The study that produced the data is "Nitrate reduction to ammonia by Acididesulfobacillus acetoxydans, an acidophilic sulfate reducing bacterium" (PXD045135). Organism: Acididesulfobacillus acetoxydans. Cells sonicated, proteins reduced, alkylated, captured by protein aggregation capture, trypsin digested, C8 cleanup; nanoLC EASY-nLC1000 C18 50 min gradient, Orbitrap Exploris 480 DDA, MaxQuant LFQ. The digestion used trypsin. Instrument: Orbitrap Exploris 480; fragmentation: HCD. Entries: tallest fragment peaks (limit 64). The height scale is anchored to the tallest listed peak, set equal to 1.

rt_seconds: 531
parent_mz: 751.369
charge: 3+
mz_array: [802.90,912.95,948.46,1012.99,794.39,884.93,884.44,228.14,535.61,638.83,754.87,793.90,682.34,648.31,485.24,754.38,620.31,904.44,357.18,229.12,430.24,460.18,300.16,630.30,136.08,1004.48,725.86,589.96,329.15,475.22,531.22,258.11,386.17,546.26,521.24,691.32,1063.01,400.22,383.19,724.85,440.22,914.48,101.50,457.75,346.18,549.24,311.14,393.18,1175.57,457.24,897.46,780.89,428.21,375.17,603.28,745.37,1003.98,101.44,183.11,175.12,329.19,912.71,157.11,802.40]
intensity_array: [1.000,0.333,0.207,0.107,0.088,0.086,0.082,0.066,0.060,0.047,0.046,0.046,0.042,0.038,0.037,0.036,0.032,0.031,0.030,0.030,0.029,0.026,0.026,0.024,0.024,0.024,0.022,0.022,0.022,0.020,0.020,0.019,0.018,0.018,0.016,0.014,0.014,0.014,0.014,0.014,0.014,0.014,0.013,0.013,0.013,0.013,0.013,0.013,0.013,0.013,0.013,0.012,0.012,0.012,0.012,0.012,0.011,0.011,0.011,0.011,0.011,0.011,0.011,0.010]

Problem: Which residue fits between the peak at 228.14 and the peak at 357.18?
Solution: The interval measures 129.04 and matches glutamate (E), residue mass 129.04.

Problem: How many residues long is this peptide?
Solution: Length: 24 residues.

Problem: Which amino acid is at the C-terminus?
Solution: That is arginine (R).

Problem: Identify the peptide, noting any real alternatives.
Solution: GAVEAGYPGSSPAGHPGSSRPGTR - 0.99

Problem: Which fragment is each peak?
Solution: y1 at 175.12; y4 at 430.24; y9 at 914.48; y9++ at 457.75; y13++ at 638.83; y14++ at 682.34; y15++ at 725.86; y16++ at 754.38; y17++ at 802.90; y18++ at 884.44; y19++ at 912.95; y20++ at 948.46; y21++ at 1012.99; b3 at 228.14; b4 at 357.18; b5 at 428.21; b6 at 485.24; b7 at 648.31; y1-H2O at 157.11; y9-NH3 at 897.46; y17-H2O++ at 793.90; y17-NH3++ at 794.39; y19-NH3++ at 904.44; y21-H2O++ at 1003.98; y21-NH3++ at 1004.48; b7-H2O at 630.30; a5 at 400.22; a6 at 457.24; a7 at 620.31; p-H2O+++ at 745.37; int VE at 229.12; int EAG at 258.11; int AVE at 300.16; int PGSS at 329.15; int GYPG at 375.17; immonium Y at 136.08; y16++ isotope at 754.87

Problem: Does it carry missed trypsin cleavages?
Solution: None.